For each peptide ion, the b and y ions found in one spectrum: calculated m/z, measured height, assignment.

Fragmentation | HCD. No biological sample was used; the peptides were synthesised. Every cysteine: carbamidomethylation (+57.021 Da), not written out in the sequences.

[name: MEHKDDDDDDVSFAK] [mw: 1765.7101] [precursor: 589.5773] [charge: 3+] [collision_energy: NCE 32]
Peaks
147.1128, 999 "y1"
183.1128, 535 "y3++"
218.1499, 500 "y2"
261.0904, 392 "b2"
365.2183, 285 "y3"
378.6527, 321 "b6++"
398.1493, 178 "b3"
436.1662, 250 "b7++"
452.2504, 963 "y4"
493.6796, 321 "b8++"
526.2442, 107 "b4"
551.1931, 143 "b9++"
551.3188, 535 "y5"
608.7066, 606 "b10++"
666.3457, 606 "y6"
685.2913, 392 "y12++"
701.7568, 143 "b12++"
753.8208, 678 "y13++"
781.3727, 535 "y7"
818.3421, 392 "y14++"
896.3996, 285 "y8"
1011.4266, 428 "y9"
1216.4059, 143 "b10"
1241.4805, 214 "y11"

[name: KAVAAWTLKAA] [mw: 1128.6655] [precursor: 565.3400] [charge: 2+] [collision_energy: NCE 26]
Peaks
161.0921, 144 "y2"
200.1394, 120 "b2"
289.1870, 265 "y3"
299.2078, 144 "b3"
370.2449, 132 "b4"
402.2711, 60 "y4"
441.2820, 193 "b5"
485.2976, 120 "b9++"
503.3188, 120 "y5"
520.8162, 938 "b10++"
627.3613, 156 "b6"
689.3981, 169 "y6"
728.4090, 217 "b7"
760.4352, 169 "y7"
831.4723, 265 "y8"
841.4930, 999 "b8"
930.5407, 313 "y9"
969.5880, 193 "b9"
1001.5778, 337 "y10"

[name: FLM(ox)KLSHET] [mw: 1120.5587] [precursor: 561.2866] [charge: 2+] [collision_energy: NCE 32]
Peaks
120.0655, 148 "y1"
249.1081, 114 "y2"
261.1598, 897 "b2"
357.6927, 114 "y6++"
386.1670, 420 "y3"
408.1952, 227 "b3"
431.2104, 488 "y7++"
437.2362, 409 "b7++"
473.1991, 522 "y4"
487.7524, 999 "y8++"
501.7575, 534 "b8++"
536.2901, 68 "b4"
586.2831, 500 "y5"
649.3742, 125 "b5"
714.3781, 885 "y6"
736.4062, 114 "b6"
861.4135, 965 "y7"
873.4651, 193 "b7"
974.4976, 148 "y8"

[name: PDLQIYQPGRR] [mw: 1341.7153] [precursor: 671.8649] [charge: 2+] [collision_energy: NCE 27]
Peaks
175.1190, 100 "y1"
213.0870, 60 "b2"
326.1711, 40 "b3"
454.2296, 70 "b4"
485.2943, 50 "y4"
509.2831, 10 "y8++"
565.8251, 999 "y9++"
567.3137, 30 "b5"
623.3386, 40 "y10++"
730.3770, 20 "b6"
776.4162, 40 "y6"
858.4356, 30 "b7"
889.5002, 20 "y7"
1168.6110, 30 "b10"

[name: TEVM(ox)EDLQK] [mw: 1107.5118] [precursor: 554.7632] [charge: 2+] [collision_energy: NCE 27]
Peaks
147.1128, 130 "y1"
231.0975, 999 "b2"
275.1714, 70 "y2"
330.1660, 140 "b3"
388.2554, 80 "y3"
390.1838, 60 "y6++"
439.7180, 579 "y7++"
477.2014, 50 "b4"
503.2824, 80 "y4"
504.2393, 10 "y8++"
606.2440, 10 "b5"
632.3250, 190 "y5"
721.2709, 20 "b6"
779.3604, 370 "y6"
834.3550, 10 "b7"
878.4288, 539 "y7"
962.4135, 10 "b8"
1007.4714, 30 "y8"

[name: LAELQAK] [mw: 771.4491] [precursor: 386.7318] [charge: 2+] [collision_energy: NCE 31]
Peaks
147.1128, 150 "y1"
185.1284, 380 "b2"
218.1499, 380 "y2"
314.1711, 180 "b3"
330.1898, 40 "y6++"
346.2085, 270 "y3"
459.2926, 430 "y4"
588.3351, 679 "y5"
659.3723, 999 "y6"